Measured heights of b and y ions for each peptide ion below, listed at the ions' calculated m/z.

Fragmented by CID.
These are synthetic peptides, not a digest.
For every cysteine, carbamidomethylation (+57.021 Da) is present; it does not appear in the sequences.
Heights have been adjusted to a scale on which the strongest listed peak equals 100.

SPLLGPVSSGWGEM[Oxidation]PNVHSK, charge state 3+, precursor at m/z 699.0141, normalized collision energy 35
1) [298.18:11.0] b3
2) [341.19:2.0] y6 2+
3) [371.20:2.0] y3
4) [411.26:16.0] b4
5) [414.71:3.0] y7 2+
6) [468.28:8.0] b5
7) [470.27:2.0] y4
8) [507.74:2.0] y9 2+
9) [600.78:2.0] y10 2+
10) [629.29:1.0] y11 2+
11) [664.40:4.0] b7
12) [672.80:3.0] y12 2+
13) [681.37:14.0] y6
14) [716.32:3.0] y13 2+
15) [751.43:2.0] b8
16) [814.38:36.0] y15 2+
17) [828.40:3.0] y7
18) [842.89:100.0] y16 2+
19) [895.49:2.0] b10
20) [899.43:31.0] y17 2+
21) [931.45:3.0] b18 2+
22) [955.98:15.0] y18 2+
23) [957.45:6.0] y8
24) [974.96:2.0] b19 2+
25) [1004.50:2.0] y19 2+
26) [1014.47:3.0] y9
27) [1081.57:2.0] b11

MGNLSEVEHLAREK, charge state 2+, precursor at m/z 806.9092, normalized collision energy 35
1) [276.16:1.1] y2
2) [303.11:22.0] b3
3) [416.20:7.7] b4
4) [432.26:16.5] y3
5) [441.74:1.1] y7 2+
6) [491.28:2.2] y8 2+
7) [503.23:39.6] b5
8) [555.77:2.2] b10 2+
9) [591.28:2.2] b11 2+
10) [599.31:17.6] y10 2+
11) [616.38:36.3] y5
12) [632.27:7.7] b6
13) [655.86:16.5] y11 2+
14) [669.34:38.5] b12 2+
15) [712.88:19.8] y12 2+
16) [731.34:8.8] b7
17) [733.86:47.2] b13 2+
18) [741.39:29.7] y13 2+
19) [753.44:100.0] y6
20) [860.38:8.8] b8
21) [882.48:65.9] y7
22) [981.55:60.4] y8
23) [997.44:33.0] b9
24) [1110.52:76.9] b10
25) [1181.56:26.4] b11
26) [1197.62:67.0] y10
27) [1310.71:6.6] y11
28) [1337.66:11.0] b12
29) [1466.71:4.4] b13
30) [1481.77:1.1] y13

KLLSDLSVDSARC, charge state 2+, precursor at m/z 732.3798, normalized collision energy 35
1) [242.19:5.0] b2
2) [335.15:5.0] y2
3) [355.27:12.0] b3
4) [406.19:6.0] y3
5) [442.30:5.0] b4
6) [486.27:2.0] b9 2+
7) [493.22:98.0] y4
8) [511.73:2.0] y9 2+
9) [529.79:1.0] b10 2+
10) [555.25:2.0] y10 2+
11) [557.33:44.0] b5
12) [608.25:52.0] y5
13) [611.79:3.0] y11 2+
14) [643.36:56.0] b12 2+
15) [668.33:11.0] y12 2+
16) [670.41:30.0] b6
17) [707.31:36.0] y6
18) [757.45:11.0] b7
19) [794.35:100.0] y7
20) [856.51:23.0] b8
21) [907.43:100.0] y8
22) [971.54:67.0] b9
23) [1022.46:40.0] y9
24) [1058.57:5.0] b10
25) [1109.49:91.0] y10
26) [1129.61:6.0] b11
27) [1222.57:84.0] y11
28) [1285.71:2.0] b12
29) [1335.66:39.0] y12

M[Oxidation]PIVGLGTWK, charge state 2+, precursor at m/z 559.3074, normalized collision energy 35
1) [245.10:20.6] b2
2) [333.19:5.9] y2
3) [358.18:36.8] b3
4) [434.24:4.4] y3
5) [437.26:4.4] y8 2+
6) [457.25:36.8] b4
7) [485.79:10.3] y9 2+
8) [491.26:38.2] y4
9) [514.27:4.4] b5
10) [604.35:8.8] y5
11) [627.35:5.9] b6
12) [661.37:100.0] y6
13) [684.37:2.9] b7
14) [760.44:86.8] y7
15) [785.42:2.9] b8
16) [873.52:48.5] y8
17) [970.57:16.2] y9
18) [971.50:8.8] b9

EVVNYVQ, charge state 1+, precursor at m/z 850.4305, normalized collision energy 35
1) [246.14:1.0] y2
2) [409.21:2.0] y3
3) [442.23:3.0] b4
4) [523.25:11.0] y4
5) [605.29:72.0] b5
6) [622.32:10.0] y5
7) [704.36:100.0] b6

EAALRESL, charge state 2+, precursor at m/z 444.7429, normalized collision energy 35
1) [132.10:18.5] y1
2) [201.09:13.8] b2
3) [219.13:44.6] y2
4) [252.64:9.2] y4 2+
5) [272.12:4.6] b3
6) [309.18:1.5] y5 2+
7) [335.68:9.2] b6 2+
8) [344.70:41.5] y6 2+
9) [348.18:23.1] y3
10) [379.20:12.3] b7 2+
11) [380.22:3.1] y7 2+
12) [385.21:4.6] b4
13) [504.28:100.0] y4
14) [541.31:3.1] b5
15) [617.36:29.2] y5
16) [670.35:3.1] b6
17) [688.40:21.5] y6
18) [757.38:7.7] b7

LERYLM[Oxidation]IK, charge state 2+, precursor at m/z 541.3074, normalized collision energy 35
1) [243.13:11.0] b2
2) [260.20:34.0] y2
3) [260.66:16.0] y4 2+
4) [338.19:1.0] b5 2+
5) [342.19:5.0] y5 2+
6) [399.24:15.0] b3
7) [407.23:2.0] y3
8) [411.71:5.0] b6 2+
9) [420.24:3.0] y6 2+
10) [468.25:3.0] b7 2+
11) [484.77:100.0] y7 2+
12) [520.32:14.0] y4
13) [562.30:2.0] b4
14) [675.38:3.0] b5
15) [683.38:48.0] y5
16) [822.42:32.0] b6
17) [839.48:3.0] y6
18) [935.50:73.0] b7
19) [968.52:3.0] y7

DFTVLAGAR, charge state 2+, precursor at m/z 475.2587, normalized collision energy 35
1) [175.12:6.0] y1
2) [187.61:6.0] y4 2+
3) [246.16:8.0] y2
4) [263.10:28.0] b2
5) [303.18:80.0] y3
6) [344.21:6.0] y7 2+
7) [364.15:27.0] b3
8) [374.21:60.0] y4
9) [417.75:3.0] y8 2+
10) [463.22:33.0] b4
11) [487.30:100.0] y5
12) [576.30:36.0] b5
13) [586.37:39.0] y6
14) [647.34:59.0] b6
15) [687.41:81.0] y7
16) [704.36:8.0] b7
17) [775.40:5.0] b8

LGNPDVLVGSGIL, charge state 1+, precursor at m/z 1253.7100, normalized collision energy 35
1) [497.24:2.0] b5
2) [545.33:2.0] y6
3) [596.30:4.0] b6
4) [658.41:9.0] y7
5) [709.39:9.0] b7
6) [757.48:1.0] y8
7) [808.46:35.0] b8
8) [865.48:9.0] b9
9) [952.51:13.0] b10
10) [969.56:17.0] y10
11) [1009.53:23.0] b11
12) [1083.60:2.0] y11
13) [1122.62:100.0] b12

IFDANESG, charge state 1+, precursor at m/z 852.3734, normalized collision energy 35
1) [376.19:4.0] b3
2) [406.16:12.0] y4
3) [447.22:6.0] b4
4) [477.19:6.0] y5
5) [561.27:24.0] b5
6) [592.22:15.0] y6
7) [690.31:100.0] b6
8) [739.29:2.0] y7
9) [777.34:51.0] b7